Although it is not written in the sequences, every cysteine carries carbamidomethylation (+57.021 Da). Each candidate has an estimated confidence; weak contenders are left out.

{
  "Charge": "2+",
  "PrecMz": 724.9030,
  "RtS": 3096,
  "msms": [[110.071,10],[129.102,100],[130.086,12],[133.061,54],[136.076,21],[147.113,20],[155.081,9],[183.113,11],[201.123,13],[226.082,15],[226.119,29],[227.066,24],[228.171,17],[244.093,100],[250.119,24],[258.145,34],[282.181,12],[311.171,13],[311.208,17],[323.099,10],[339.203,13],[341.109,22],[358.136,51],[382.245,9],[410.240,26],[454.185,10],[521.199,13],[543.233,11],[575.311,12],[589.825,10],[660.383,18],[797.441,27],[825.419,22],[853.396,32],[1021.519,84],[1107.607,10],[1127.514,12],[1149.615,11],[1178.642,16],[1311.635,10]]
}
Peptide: VTVKPEVELGSYK
Estimated probability: 90%
Mods: none
Monoisotopic mass: 1447.7922 Da
Bonds covered: 4 of 12
Observed mass: 1447.791 Da
Stretches of unproven order: V1-T2, P5-Y12
Marked peaks: y1-H2O = 129.102; y1-NH3 = 130.086; imm(Y) = 136.076; y1 = 147.113; b2-H2O = 183.113; b2 = 201.123; LGS internal = 258.145; b3-H2O = 282.181; y10^2 = 575.311; y9 = 1021.519; y10 = 1149.615

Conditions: The proteins had been digested by trypsin. Which instrument and fragmentation? Orbitrap Exploris 480 and HCD.